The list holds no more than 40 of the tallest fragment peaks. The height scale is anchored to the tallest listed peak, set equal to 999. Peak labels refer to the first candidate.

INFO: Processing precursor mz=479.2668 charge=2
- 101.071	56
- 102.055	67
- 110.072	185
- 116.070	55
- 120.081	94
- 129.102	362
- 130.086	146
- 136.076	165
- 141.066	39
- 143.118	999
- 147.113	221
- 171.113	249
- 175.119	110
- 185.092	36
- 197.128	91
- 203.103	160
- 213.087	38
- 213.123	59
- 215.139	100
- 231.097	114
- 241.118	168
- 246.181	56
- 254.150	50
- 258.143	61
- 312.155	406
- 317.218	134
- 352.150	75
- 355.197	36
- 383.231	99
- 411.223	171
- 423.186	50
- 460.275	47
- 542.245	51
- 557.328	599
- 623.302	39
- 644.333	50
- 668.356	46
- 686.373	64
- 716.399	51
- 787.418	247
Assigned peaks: 147.113 y1, 246.181 y2, 317.218 y3, 460.275 y4, 557.328 y5, 686.373 y6, 787.418 y7, 171.113 b2, 129.102 y1-18, 130.086 y1-17, 668.356 y6-18, 254.150 b3-18, 623.302 b6-18, 143.118 a2, 203.103 TE-28 internal, 213.087 TE-18 internal, 213.123 PE[Methyl]-28 internal, 231.097 TE internal, 241.118 PE[Methyl] internal, 312.155 PE[Methyl]A internal, 411.223 PE[Methyl]AV internal, 102.055 imm(E)
Best match: AVTEPE[Methyl]AVK
Posterior probability: 90%
Mods: methylation on E6
Formula: C42H72N10O15
Calculated monoisotopic mass: 956.5179 Da
Matched intensity: 76%
Backbone bonds with an ion: 7 of 8
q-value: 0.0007
Taxon: Neurospora crassa
Observed mass: 956.519 Da
Order taken from the database: A1-V2

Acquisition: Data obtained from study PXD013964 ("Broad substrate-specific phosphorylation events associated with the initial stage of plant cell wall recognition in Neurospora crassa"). The sample material stems from Neurospora crassa. Experimental condition: strain: FGSC 2489; genotype: wild type; medium: Vogel's salts, pre-grown on 2% sucrose; treatment: glucomannodextrins; dose: 2 mM; time: 2 minute. Digestion enzyme: trypsin. The measurements were made on Q Exactive.